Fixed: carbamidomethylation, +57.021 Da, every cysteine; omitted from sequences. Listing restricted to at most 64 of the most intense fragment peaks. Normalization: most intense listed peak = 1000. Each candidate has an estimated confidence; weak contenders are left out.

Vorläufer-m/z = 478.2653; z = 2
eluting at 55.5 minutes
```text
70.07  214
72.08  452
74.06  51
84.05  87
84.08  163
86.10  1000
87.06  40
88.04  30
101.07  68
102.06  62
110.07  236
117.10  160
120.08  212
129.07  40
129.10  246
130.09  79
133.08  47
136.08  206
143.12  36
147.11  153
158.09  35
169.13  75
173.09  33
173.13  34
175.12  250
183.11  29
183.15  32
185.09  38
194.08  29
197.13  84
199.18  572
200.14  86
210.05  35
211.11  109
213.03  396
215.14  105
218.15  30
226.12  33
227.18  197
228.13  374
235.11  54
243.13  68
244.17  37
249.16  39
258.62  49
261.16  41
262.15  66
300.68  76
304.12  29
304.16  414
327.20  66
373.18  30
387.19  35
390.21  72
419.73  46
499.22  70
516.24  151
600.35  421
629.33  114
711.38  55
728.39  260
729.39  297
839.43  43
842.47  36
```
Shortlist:
* VQVLPDER | secure
Modified residues: none; Theoretical neutral mass: 954.5134 Da; Precursor error: +2.7 ppm; Intensity explained: 46%; Bonds covered: 5 of 7; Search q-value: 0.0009; Protein: Protein tweety homolog (CELE_M28.8, Q21574); Residues: 782-789; Protein's organism: Caenorhabditis elegans
Peak labels: 70.07 P immonium | 72.08 V immonium | 84.05 E-H2O immonium | 86.10 L/I immonium | 88.04 D immonium | 101.07 Q immonium | 102.06 E immonium | 158.09 y1-NH3 | 175.12 y1 | 200.14 a2 | 211.11 b2-NH3 | 228.13 b2 | 258.62 y4++ | 304.16 y2 | 327.20 b3 | 419.73 y7-H2O++ | 499.22 y4-NH3 | 516.24 y4 | 629.33 y5 | 728.39 y6 | 839.43 y7-NH3

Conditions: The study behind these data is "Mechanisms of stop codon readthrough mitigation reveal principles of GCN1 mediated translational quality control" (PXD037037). Species listed for the study: Caenorhabditis elegans and Homo sapiens. The protease here was trypsin. The instrument in this experiment was Q Exactive HF; ions were fragmented by HCD.